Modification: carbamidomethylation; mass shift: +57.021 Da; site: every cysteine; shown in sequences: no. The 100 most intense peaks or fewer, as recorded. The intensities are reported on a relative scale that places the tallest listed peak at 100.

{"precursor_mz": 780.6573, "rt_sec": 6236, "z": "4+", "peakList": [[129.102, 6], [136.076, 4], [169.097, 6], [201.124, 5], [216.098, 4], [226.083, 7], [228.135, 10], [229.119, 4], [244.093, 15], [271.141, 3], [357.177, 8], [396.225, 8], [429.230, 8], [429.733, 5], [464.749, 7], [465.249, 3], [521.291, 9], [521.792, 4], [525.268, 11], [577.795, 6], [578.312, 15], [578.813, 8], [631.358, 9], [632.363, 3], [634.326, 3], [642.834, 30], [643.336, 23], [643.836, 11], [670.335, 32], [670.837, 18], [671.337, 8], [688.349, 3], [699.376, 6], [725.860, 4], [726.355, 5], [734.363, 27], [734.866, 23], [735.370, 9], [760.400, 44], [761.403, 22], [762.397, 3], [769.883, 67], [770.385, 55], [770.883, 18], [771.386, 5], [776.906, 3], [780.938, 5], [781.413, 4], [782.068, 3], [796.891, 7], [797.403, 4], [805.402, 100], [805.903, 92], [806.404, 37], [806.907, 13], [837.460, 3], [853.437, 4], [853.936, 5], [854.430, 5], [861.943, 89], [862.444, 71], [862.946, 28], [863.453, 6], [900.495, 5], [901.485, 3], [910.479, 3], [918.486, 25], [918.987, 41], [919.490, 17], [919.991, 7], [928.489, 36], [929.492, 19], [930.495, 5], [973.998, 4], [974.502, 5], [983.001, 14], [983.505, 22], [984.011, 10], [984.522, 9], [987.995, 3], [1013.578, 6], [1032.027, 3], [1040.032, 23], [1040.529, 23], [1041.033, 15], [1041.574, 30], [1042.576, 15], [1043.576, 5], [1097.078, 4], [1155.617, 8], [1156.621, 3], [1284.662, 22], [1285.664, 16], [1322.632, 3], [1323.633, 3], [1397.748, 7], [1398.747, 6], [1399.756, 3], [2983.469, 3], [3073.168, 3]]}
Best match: DFRVLEPALNELLAAQGQGSGRGPHARPY
Certainty: very strong
Chemical formula: C137H215N43O41
Calculated monoisotopic mass: 3118.6061 Da
Precursor error: -1.9 ppm
Explained intensity: 95%
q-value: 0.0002
Protein's organism: Trichoplusia ni
Measured neutral mass: 3118.600 Da
Residues whose order the peaks leave open: D1-L5, G17-Q18, G19-R22, G23-Y29
Peak assignments:
* 136.08 = immonium Y
* 169.10 = int PA
* 216.10 = int NE-CO
* 226.08 = int NE-H2O
* 228.14 = int LN
* 244.09 = int NE
* 271.14 = int AAQ
* 357.18 = int LNE
* 396.23 = int PALN
* 429.23 = b7^2
* 429.73 = b7^2 iso1
* 464.75 = b8^2
* 465.25 = b8^2 iso1
* 521.29 = b9^2
* 521.79 = b9^2 iso1
* 525.27 = int PALNE
* 577.80 = y11^2
* 578.31 = b10^2
* 578.81 = b10^2 iso1
* 631.36 = b5
* 632.36 = b5 iso1
* 634.33 = b11-NH3^2
* 642.83 = b11^2
* 643.34 = b11^2 iso1
* 643.84 = b11^2 iso2
* 670.34 = y13^2
* 670.84 = y13^2 iso1
* 671.34 = y13^2 iso2
* 699.38 = b12^2
* 734.36 = y14^2
* 734.87 = y14^2 iso1
* 735.37 = y14^2 iso2
* 760.40 = b6
* 761.40 = b6 iso1
* 769.88 = y15^2
* 770.39 = y15^2 iso1
* 770.88 = y15^2 iso2
* 771.39 = y15^2 iso3
* 796.89 = y16-NH3^2
* 797.40 = y7
* 805.40 = y16^2
* 805.90 = y16^2 iso1
* 806.40 = y16^2 iso2
* 806.91 = y16^2 iso3
* 853.44 = y17-NH3^2
* 853.94 = y17-NH3^2 iso1
* 854.43 = y17-NH3^2 iso2
* 861.94 = y17^2
* 862.44 = y17^2 iso1
* 862.95 = y17^2 iso2
* 863.45 = y17^2 iso3
* 900.50 = a8
* 910.48 = b8-H2O
* 918.49 = y18^2
* 918.99 = y18^2 iso1
* 919.49 = y18^2 iso2
* 919.99 = y18^2 iso3
* 928.49 = b8
* 929.49 = b8 iso1
* 930.50 = b8 iso2
* 974.00 = y19-H2O^2
* 974.50 = y19-H2O^2 iso1
* 983.00 = y19^2
* 983.51 = y19^2 iso1
* 984.01 = y19^2 iso2
* 1013.58 = a9
* 1040.03 = y20^2
* 1040.53 = y20^2 iso1
* 1041.03 = y20^2 iso2
* 1041.57 = b9
* 1042.58 = b9 iso1
* 1043.58 = b9 iso2
* 1155.62 = b10
* 1156.62 = b10 iso1
* 1284.66 = b11
* 1285.66 = b11 iso1
* 1322.63 = y13-NH3
* 1323.63 = y13-NH3 iso1
* 1397.75 = b12
* 1398.75 = b12 iso1
* 1399.76 = b12 iso2

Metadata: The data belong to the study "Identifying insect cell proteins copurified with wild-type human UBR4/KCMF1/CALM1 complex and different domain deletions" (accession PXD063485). This one is from Trichoplusia ni. Sample details: strain: High Five cells; material: purified recombinant human UBR4/KCMF1/CALM1 complex with copurified insect proteins; extract: HisTrap affinity and size-exclusion purification. The digest was prepared with Asp-N. The peptide ions were fragmented by HCD; the mass spectrometer was Orbitrap Exploris 480.